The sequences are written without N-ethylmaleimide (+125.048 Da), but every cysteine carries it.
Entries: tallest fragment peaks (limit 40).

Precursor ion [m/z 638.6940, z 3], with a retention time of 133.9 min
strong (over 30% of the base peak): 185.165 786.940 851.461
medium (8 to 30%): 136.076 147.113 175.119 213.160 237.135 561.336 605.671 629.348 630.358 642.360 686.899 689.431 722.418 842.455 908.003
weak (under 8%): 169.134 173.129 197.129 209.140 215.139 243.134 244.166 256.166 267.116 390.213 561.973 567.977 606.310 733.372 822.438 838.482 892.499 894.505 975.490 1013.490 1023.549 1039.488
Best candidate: VLEEAIGRLEDKSSLVR, 0.99
Elemental formula: C82H144N24O28 | Calculated mass: 1913.0582 Da | Precursor error: +1.0 ppm | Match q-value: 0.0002 | Taxon: Drosophila melanogaster
Fragment assignments: {"y1": 175.119, "a2": 185.165, "b2": 213.160, "int(LE-CO)": 215.139, "int(LE)": 243.134, "y5": 561.336, "y15+++": 567.977, "y16+++": 605.671, "y11++": 630.358, "y12++": 686.899, "y6": 689.431, "y13++": 722.418, "y14++": 786.940, "y15-H2O++": 842.455, "y15++": 851.461, "y16++": 908.003}

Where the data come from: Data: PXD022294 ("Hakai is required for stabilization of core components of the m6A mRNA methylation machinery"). The biological source of the sample is Drosophila melanogaster. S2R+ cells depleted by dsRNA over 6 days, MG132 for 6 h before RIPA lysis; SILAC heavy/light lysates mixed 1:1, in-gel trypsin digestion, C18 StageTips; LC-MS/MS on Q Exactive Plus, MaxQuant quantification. The peptides come from proteins digested with trypsin. Data were collected with HCD fragmentation on Q Exactive Plus.